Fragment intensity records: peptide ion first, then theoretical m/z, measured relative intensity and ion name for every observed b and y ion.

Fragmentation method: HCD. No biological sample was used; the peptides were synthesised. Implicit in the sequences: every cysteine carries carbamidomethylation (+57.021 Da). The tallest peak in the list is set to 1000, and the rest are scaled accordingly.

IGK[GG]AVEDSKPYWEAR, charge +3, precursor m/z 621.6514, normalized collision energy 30
171.113 90 <b2>
175.119 40 <y1>
246.156 140 <y2>
375.199 40 <y3>
411.201 300 <y6++>
413.251 280 <b3>
475.248 50 <y7++>
484.288 100 <b4>
518.764 160 <y8++>
521.780 10 <b9++>
561.278 130 <y4>
576.278 60 <y9++>
583.356 80 <b5>
640.799 140 <y10++>
690.333 230 <y11++>
712.399 40 <b6>
724.341 100 <y5>
725.852 500 <y12++>
809.399 30 <b13++>
821.394 1000 <y6>
827.426 70 <b7>
846.921 190 <y13++>
875.431 470 <y14++>
914.458 50 <b8>
949.489 20 <y7>
1036.521 60 <y8>
1042.553 20 <b9>
1151.548 40 <y9>
1280.591 50 <y10>
1379.659 20 <y11>
1450.696 20 <y12>

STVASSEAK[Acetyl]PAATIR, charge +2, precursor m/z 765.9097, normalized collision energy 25
175.119 30 <y1>
189.087 30 <b2>
288.155 120 <b3>
288.203 20 <y2>
359.193 130 <b4>
389.251 110 <y3>
446.225 50 <b5>
460.288 40 <y4>
531.325 20 <y5>
533.257 10 <b6>
543.301 20 <y10++>
586.817 30 <y11++>
622.336 60 <y12++>
628.378 1000 <y6>
662.299 40 <b7>
671.870 60 <y13++>
733.336 50 <b8>
798.483 260 <y7>
869.520 350 <y8>
903.442 120 <b9>
998.563 190 <y9>
1085.595 280 <y10>
1142.569 20 <b12>
1172.627 360 <y11>
1243.664 170 <y12>
1342.733 20 <y13>

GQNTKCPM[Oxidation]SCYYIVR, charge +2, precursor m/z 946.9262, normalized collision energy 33
175.119 235 <y1>
186.087 412 <b2>
274.187 98 <y2>
300.130 196 <b3>
401.178 353 <b4>
529.273 59 <b5>
550.335 98 <y4>
602.778 98 <y9++>
689.304 490 <b6>
713.398 59 <y5>
746.841 216 <y11++>
797.365 98 <y12++>
854.386 98 <y13++>
873.429 157 <y6>
960.461 255 <y7>
1204.549 1000 <y9>
1364.580 549 <y10>
1492.675 157 <y11>

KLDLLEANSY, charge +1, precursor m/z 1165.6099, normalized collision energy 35
182.081 30 <y1>
242.186 190 <b2>
269.113 130 <y2>
357.213 900 <b3>
383.156 40 <y3>
454.193 30 <y4>
470.297 940 <b4>
583.381 1000 <b5>
696.320 60 <y6>
712.424 900 <b6>
783.461 950 <b7>
809.404 50 <y7>
897.504 390 <b8>
984.536 230 <b9>

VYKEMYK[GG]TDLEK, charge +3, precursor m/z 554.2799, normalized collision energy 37
147.113 530 <y1>
263.139 110 <b2>
276.155 340 <y2>
389.239 420 <y3>
391.234 30 <b3>
424.230 20 <y6++>
504.266 370 <y4>
505.761 30 <y7++>
520.277 210 <b4>
571.282 20 <y8++>
605.314 1000 <y5>
651.317 120 <b5>
693.342 20 <b10++>
699.850 250 <y10++>
781.382 90 <y11++>
814.380 60 <b6>
847.452 320 <y6>
1010.515 300 <y7>
1141.556 250 <y8>
1157.566 40 <b8>
1270.598 370 <y9>
1272.593 30 <b9>
1398.693 20 <y10>

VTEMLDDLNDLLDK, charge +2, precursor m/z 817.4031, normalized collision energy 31
147.113 50 <y1>
201.123 350 <b2>
262.140 240 <y2>
330.166 530 <b3>
375.224 230 <y3>
461.206 160 <b4>
488.308 170 <y4>
603.335 140 <y5>
652.824 50 <y11++>
717.378 230 <y6>
830.462 260 <y7>
945.489 370 <y8>
1060.516 1000 <y9>
1173.600 760 <y10>
1304.640 390 <y11>
1433.683 180 <y12>
1534.730 50 <y13>